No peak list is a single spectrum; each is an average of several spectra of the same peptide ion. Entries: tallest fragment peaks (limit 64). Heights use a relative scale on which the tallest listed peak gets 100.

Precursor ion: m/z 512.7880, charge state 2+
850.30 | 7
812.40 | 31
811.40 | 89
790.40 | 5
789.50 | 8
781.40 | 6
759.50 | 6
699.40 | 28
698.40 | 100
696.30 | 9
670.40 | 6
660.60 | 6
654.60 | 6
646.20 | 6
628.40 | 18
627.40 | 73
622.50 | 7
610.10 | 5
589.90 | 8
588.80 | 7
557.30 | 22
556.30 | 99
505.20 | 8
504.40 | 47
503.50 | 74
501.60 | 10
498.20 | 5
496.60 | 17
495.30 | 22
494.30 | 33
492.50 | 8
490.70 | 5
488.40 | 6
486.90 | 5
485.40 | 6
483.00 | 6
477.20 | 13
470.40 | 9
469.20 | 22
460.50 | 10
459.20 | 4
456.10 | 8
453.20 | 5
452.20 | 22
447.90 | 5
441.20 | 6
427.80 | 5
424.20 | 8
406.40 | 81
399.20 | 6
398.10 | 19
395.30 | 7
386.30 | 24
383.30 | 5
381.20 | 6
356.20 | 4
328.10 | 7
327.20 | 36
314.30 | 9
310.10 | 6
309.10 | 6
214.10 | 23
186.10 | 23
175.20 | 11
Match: NVLAAPFHR, probability 99%
Mods: none
Chemical formula: C47H73N15O11
Calculated monoisotopic mass: 1023.5614 Da
Explained intensity: 70%
Bonds covered: 6 of 8
Taxon: Schizosaccharomyces pombe
Order not shown by the fragments: N1-V2, F7-H8
Marked peaks: 175.20 y1+; 186.10 a2+; 214.10 b2+; 309.10 b3-H2O+; 310.10 b3-NH3+; 314.30 y5++; 327.20 b3+; 381.20 b4-NH3+; 398.10 b4+; 399.20 b4+ isotope; 406.40 y7++; 452.20 b5-NH3+; 453.20 b5-NH3+ isotope; 459.20 y3+; 469.20 b5+; 470.40 b5+ isotope; 503.50 precursor-H2O++; 556.30 y4+; 557.30 y4+ isotope; 627.40 y5+; 628.40 y5+ isotope; 696.30 b7-NH3+; 698.40 y6+; 699.40 y6+ isotope; 811.40 y7+; 812.40 y7+ isotope

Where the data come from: This one is from Schizosaccharomyces pombe. Fragmented by CID. The fragment scans are low resolution (about ±0.5 m/z).